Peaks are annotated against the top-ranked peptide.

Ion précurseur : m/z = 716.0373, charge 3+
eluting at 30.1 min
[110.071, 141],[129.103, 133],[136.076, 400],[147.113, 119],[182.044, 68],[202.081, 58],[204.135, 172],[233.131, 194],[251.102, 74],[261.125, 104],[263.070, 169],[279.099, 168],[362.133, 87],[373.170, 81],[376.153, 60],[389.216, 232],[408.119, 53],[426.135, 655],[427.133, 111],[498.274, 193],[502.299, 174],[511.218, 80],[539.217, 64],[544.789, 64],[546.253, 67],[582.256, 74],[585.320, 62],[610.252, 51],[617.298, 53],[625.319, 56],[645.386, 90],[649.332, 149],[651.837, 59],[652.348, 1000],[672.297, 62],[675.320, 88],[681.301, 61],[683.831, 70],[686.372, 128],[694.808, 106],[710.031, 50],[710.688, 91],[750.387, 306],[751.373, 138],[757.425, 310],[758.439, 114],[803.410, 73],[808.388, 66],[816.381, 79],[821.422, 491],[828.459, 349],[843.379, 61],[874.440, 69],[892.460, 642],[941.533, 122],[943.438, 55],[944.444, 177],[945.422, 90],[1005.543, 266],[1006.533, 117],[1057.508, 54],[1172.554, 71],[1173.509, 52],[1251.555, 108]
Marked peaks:
* 147.113 = y1 +K
* 204.135 = y2 +G
* 645.386 = y7
* 816.381 = b7
* 1251.555 = b11
* 694.808 = b12²⁺ +H
* 129.103 = y1-H2O
* 821.422 = y16-H2O²⁺
* 710.031 = p-H2O³⁺
* 110.071 = immonium H
* 136.076 = immonium Y
Plausible peptides:
- RDNTTEVYSANHILVATGGK - fairly confident
Mods: none
Mass error: +4.0 ppm
Matched intensity: 19%
Backbone bonds with an ion: 6 of 19
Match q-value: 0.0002
Protein: Glutathione reductase (GLR1, P41921)
Residues: 152-171
Observed mass: 2145.090 Da
Order not fixed by the main ion series: R1-V7, Y8-N11, L14-G18
Probably mixed in: YDM[Oxidation]LAATM[Oxidation]LGQGK/2 at m/z 715.84, with y5 502.299, b4 539.217, b5 610.252, y6 649.332

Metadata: The material is from Saccharomyces cerevisiae. Experimental condition: material: mitochondria; genotype: wild type; method: Orbitrap Exploris 480, DDA positive mode. Proteins were proteolysed with trypsin. The technique used to fragment the peptides was HCD.